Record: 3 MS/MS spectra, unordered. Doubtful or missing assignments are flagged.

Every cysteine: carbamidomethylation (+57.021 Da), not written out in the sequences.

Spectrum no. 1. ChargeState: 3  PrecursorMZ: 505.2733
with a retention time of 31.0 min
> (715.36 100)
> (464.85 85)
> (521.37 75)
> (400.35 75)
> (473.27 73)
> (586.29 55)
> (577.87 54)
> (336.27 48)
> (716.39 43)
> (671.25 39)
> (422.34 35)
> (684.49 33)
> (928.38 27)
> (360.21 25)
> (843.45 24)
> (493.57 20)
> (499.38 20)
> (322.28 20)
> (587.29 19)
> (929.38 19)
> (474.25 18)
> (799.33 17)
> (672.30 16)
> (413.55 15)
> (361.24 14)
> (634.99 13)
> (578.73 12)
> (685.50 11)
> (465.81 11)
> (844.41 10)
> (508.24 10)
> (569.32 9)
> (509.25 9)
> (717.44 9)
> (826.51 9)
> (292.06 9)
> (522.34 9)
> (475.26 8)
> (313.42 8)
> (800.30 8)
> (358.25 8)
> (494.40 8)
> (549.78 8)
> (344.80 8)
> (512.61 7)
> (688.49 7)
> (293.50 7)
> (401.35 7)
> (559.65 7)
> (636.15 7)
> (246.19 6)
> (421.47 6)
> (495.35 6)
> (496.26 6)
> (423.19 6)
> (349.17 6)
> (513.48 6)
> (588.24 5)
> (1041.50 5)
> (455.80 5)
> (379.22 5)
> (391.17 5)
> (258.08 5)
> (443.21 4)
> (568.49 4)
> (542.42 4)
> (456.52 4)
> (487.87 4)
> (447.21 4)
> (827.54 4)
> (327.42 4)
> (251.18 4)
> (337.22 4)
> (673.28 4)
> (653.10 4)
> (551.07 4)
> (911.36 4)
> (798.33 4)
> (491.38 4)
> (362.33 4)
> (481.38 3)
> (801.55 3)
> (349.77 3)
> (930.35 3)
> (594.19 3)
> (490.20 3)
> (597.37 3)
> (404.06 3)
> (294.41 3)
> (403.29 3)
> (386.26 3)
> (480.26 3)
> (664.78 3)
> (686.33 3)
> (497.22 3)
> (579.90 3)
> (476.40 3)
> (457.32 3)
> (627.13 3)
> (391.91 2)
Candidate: TGGQELEQTGLRPK (high)
Modified residues: none; Monoisotopic mass: 1512.7896 Da; Explained intensity: 55%; Organism: Homo sapiens; Observed mass: 1512.798 Da
Annotated peaks:
y6^2: 336.27
y3 or y7^2: 400.35
b8^2: 422.34
y8^2: 464.85
parent-18^3: 499.38
y9^2: 521.37
b6-17: 569.32
b6: 586.29
b6+i: 587.29
y6: 671.25
y6+i: 672.30
b13^2: 684.49
b7: 715.36
b7+i: 716.39
y7: 799.33
y7+i: 800.30
b8: 843.45
b8+i: 844.41
y8: 928.38
y8+i: 929.38

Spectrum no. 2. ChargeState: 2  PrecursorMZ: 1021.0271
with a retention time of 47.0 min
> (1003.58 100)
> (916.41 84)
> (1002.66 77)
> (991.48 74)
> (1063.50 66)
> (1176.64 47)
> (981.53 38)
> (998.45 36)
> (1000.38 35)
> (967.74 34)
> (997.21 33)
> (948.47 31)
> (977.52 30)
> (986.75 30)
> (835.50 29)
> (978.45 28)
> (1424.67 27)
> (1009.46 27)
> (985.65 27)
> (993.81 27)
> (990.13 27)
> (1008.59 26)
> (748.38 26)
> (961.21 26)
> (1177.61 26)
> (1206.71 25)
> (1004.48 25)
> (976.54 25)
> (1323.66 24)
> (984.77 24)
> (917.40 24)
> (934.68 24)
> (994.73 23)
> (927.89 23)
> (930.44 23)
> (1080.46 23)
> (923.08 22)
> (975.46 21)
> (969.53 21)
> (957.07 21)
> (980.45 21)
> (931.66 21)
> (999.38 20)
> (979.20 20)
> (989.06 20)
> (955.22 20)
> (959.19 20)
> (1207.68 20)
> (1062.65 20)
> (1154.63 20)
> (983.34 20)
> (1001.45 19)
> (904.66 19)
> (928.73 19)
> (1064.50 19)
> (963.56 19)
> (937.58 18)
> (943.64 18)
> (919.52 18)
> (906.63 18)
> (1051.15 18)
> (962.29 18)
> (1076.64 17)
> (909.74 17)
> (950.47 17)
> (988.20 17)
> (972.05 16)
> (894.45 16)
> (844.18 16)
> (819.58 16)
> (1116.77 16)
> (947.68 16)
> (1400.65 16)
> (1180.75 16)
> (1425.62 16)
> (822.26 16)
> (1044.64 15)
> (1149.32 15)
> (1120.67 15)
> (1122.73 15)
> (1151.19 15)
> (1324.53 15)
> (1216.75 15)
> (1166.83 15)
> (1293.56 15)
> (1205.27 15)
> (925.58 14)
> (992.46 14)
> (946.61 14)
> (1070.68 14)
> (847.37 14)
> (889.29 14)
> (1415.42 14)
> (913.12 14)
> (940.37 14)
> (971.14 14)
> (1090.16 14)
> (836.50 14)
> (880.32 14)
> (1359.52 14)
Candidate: FLENLTFLDLSSNQLMR (fairly high)
Modified residues: none; Monoisotopic mass: 2040.0350 Da; Explained intensity: 16%; Organism: Homo sapiens; Observed mass: 2040.040 Da
Annotated peaks:
y6: 748.38
b7-18: 847.37
y8: 948.47
y9: 1063.50
y9+i: 1064.50
y10: 1176.64
y10+i: 1177.61
b10: 1206.71
b10+i: 1207.68
b11: 1293.56
y11: 1323.66
y11+i: 1324.53
y12: 1424.67
y12+i: 1425.62

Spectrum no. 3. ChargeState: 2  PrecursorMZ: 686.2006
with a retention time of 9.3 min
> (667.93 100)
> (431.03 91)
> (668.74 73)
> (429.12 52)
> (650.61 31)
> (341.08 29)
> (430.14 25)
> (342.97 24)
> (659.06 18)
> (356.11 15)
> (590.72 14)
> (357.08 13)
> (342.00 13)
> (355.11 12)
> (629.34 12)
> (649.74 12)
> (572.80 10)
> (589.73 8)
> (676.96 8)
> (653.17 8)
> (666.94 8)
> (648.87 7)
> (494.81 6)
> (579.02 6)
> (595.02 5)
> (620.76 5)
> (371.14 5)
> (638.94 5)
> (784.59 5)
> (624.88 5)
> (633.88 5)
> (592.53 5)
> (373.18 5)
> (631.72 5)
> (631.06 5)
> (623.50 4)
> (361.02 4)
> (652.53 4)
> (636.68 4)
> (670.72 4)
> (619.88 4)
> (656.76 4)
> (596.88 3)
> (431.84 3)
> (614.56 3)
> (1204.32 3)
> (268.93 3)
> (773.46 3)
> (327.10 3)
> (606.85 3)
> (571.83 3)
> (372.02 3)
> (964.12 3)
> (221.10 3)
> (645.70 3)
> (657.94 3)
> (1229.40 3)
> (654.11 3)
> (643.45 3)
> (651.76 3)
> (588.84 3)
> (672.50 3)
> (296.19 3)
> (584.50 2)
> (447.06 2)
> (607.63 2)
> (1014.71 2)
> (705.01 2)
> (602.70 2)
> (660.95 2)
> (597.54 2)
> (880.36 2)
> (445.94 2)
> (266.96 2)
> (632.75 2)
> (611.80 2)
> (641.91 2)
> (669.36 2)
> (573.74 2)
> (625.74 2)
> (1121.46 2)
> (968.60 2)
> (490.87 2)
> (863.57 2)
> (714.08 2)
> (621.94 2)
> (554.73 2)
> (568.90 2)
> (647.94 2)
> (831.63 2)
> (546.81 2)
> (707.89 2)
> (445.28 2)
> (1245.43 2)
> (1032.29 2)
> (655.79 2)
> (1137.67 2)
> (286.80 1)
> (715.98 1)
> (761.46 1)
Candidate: unassigned
Observed mass: 1370.387 Da

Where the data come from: Taxon: Homo sapiens. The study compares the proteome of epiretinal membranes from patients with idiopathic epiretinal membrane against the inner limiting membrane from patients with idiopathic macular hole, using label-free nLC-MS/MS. Conditions of this sample: material: epiretinal membrane; clinical group: idiopathic epiretinal membrane. Cleavage enzyme: trypsin. For these measurements the instrument was Orbitrap Fusion and fragmentation was done by CID. The fragment scans are low resolution (about ±0.5 m/z).